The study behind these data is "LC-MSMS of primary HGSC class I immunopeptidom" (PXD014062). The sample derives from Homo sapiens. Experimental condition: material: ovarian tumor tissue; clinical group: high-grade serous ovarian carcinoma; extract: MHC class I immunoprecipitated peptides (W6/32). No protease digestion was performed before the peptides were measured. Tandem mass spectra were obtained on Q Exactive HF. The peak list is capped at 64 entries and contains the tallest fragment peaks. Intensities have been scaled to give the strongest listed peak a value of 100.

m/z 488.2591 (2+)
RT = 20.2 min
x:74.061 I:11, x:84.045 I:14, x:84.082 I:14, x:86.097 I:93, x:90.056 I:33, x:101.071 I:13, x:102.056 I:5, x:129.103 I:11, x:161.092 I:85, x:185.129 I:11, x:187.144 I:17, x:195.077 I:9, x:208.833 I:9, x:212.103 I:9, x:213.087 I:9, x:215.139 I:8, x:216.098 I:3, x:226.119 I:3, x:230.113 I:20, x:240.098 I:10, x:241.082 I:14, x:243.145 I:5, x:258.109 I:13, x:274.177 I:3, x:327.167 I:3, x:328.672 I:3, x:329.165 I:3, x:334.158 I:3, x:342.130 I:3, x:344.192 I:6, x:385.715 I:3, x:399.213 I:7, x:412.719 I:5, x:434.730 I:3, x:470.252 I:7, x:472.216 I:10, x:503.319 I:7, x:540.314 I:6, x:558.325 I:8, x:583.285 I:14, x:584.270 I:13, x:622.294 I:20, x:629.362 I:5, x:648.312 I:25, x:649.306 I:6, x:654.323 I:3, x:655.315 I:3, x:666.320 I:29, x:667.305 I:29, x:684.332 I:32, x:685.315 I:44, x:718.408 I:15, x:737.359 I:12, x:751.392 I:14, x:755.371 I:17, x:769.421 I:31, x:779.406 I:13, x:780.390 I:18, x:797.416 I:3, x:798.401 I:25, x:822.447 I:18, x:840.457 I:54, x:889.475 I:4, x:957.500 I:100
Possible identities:
  QETNKTIAA 0.99
Formula: C40H70N12O16 | Theoretical neutral mass: 974.5033 Da | Mass error: +0.4 ppm | Share of listed intensity explained: 52% | From protein: t-SNARE domain-containing protein 1 (TSNARE1, Q96NA8) | Location: 303-311 | Protein's organism: Homo sapiens | Measured neutral mass: 974.504 Da
Marked peaks: {"74.061": "imm(T)", "84.045": "imm(E-H2O)", "84.082": "imm(K-NH3)", "86.097": "imm(L/I)", "90.056": "y_1", "101.071": "a_1", "102.056": "imm(E)", "161.092": "y_2", "185.129": "internal-IA", "187.144": "internal-TI-CO", "215.139": "internal-TI", "216.098": "internal-TN", "230.113": "a_2", "240.098": "b_2-H2O", "241.082": "b_2-NH3", "243.145": "internal-NK", "258.109": "b_2", "274.177": "y_3", "342.130": "b_3-NH3", "344.192": "internal-TNK", "399.213": "b_7-H2O++", "434.730": "b_8-H2O++", "503.319": "y_5", "583.285": "b_5-H2O", "584.270": "b_5-NH3", "684.332": "b_6-H2O", "685.315": "b_6-NH3", "718.408": "y_7", "797.416": "b_7-H2O", "798.401": "b_7-NH3"}